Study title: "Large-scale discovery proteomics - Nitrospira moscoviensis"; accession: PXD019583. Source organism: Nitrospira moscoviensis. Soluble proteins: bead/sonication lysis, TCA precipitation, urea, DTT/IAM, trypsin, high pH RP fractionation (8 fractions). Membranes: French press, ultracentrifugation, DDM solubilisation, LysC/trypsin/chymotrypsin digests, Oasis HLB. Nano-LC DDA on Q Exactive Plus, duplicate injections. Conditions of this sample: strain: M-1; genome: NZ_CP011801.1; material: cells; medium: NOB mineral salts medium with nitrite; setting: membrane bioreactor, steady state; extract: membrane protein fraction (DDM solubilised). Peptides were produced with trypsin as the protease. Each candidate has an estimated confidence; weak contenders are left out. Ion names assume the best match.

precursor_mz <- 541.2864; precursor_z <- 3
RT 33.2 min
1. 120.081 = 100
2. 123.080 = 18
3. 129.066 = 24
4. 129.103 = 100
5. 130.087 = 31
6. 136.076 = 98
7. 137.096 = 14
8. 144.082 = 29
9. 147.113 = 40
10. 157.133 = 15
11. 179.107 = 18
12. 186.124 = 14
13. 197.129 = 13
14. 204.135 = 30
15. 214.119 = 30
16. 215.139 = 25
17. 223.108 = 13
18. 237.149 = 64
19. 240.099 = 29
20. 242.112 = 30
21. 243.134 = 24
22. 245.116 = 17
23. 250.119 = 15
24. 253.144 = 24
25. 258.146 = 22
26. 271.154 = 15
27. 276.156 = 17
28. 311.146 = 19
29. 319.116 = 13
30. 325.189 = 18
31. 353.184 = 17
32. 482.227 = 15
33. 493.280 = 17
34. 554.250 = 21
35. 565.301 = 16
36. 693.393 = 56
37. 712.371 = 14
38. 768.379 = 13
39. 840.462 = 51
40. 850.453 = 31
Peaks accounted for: {"y1": 147.11, "y2": 276.16, "y4": 554.25, "y6": 768.38, "y1-H2O": 129.10, "y1-NH3": 130.09, "y2-H2O": 258.15, "b2-H2O": 240.10, "b3-H2O": 353.18, "b4-H2O": 482.23, "immonium Y": 136.08}
Proposed peptides:
#1 EQIEILQTLYDEK [good]
Modifications: none | Molecular formula: C72H116N16O26 | Calculated mass: 1620.8247 Da | Precursor error: +7.8 ppm | Source protein: DNA-directed RNA polymerase subunit beta (rpoB, A0A0K2GAJ6) | Neutral mass: 1620.837 Da | Order not fixed by the main ion series: E1-Q7, T8-L9, Y10-D11